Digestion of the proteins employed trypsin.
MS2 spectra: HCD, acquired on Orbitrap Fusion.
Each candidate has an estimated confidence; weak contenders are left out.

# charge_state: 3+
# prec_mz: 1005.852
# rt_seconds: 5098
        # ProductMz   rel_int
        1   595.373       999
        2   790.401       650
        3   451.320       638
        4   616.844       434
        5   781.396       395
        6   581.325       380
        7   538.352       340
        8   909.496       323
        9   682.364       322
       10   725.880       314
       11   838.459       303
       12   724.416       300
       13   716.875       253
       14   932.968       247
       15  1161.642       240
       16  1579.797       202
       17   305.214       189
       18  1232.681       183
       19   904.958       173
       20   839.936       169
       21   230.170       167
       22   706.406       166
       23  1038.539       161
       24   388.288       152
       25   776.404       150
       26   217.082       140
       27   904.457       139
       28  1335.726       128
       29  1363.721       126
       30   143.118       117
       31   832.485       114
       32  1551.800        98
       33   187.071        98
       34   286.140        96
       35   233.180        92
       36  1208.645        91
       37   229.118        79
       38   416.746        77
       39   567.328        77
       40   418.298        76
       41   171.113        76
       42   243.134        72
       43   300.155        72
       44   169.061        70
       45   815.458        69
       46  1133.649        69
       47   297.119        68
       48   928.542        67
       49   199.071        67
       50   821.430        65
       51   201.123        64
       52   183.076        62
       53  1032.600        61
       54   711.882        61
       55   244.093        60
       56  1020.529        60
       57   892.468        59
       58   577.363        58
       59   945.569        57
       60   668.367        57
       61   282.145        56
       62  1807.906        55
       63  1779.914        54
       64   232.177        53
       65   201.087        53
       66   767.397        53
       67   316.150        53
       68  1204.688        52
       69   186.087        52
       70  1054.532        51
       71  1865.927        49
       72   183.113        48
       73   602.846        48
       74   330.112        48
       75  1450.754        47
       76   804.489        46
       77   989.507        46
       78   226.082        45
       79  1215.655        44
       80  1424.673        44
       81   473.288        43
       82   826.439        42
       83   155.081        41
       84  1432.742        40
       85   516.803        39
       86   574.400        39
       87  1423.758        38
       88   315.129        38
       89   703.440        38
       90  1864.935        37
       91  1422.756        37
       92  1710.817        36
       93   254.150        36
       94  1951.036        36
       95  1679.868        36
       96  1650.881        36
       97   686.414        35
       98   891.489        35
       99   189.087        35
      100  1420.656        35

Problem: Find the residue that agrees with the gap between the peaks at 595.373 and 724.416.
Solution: The residue mass of glutamate (E) is 129.043, which matches the gap of 129.043.

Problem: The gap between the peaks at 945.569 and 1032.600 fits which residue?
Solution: Gap 87.031: serine (S), residue mass 87.032.

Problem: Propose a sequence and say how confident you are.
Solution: [TMTpro]-LREELSEAMSEVEGLEANEGSK[TMTpro]
Match probability: 99%
Competing matches: none

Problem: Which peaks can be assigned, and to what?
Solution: 143.12 is int GL-CO, 169.06 is int EG-H2O, 171.11 is int GL, 183.08 is int EA-H2O, 183.11 is int LS-H2O, 186.09 is int AN, 187.07 is int EG, 189.09 is int SE-CO, 199.07 is int SE-H2O, 201.09 is int EA, 201.12 is int LS, 217.08 is int SE, 226.08 is int NE-H2O, 229.12 is int EV, 243.13 is int EL, 244.09 is int NE, 282.15 is int EGL-H2O, 286.14 is int VEG, 297.12 is int EAN-H2O, 300.16 is int EGL, 305.21 is intact tag, 315.13 is int EAN, 316.15 is int SEV, 416.75 is b4++, 418.30 is b1, 451.32 is y1, 473.29 is b5++, 516.80 is b6++, 538.35 is y2, 574.40 is b2, 577.36 is y3-H2O, 581.33 is b7++, 595.37 is y3, 616.84 is b8++, 682.36 is b9++, 686.41 is b3-NH3, 703.44 is b3, 706.41 is y4-H2O, 716.88 is b10-H2O++, 724.42 is y4, 725.88 is b10++, 781.40 is b11-H2O++, 790.40 is b11++, 804.49 is a4, 815.46 is b4-NH3, 821.43 is y5-NH3, 832.49 is b4, 838.46 is y5, 839.94 is b12++, 891.49 is y6-H2O, 892.47 is y6-NH3, 904.46 is b13++, 904.96 is b13++ M+1, 909.50 is y6, 928.54 is b5-NH3, 932.97 is b14++, 945.57 is b5, 989.51 is b15++, 1020.53 is y7-H2O, 1032.60 is b6, 1038.54 is y7, 1133.65 is a7, 1161.64 is b7, 1204.69 is a8, 1208.65 is y9, 1215.66 is b8-NH3, 1232.68 is b8, 1335.73 is a9, 1363.72 is b9, 1422.76 is a10, 1423.76 is a10 M+1, 1432.74 is b10-H2O, 1450.75 is b10, 1551.80 is a11, 1579.80 is b11, 1779.91 is a13, 1807.91 is b13, 1864.94 is b14, 1865.93 is b14 M+1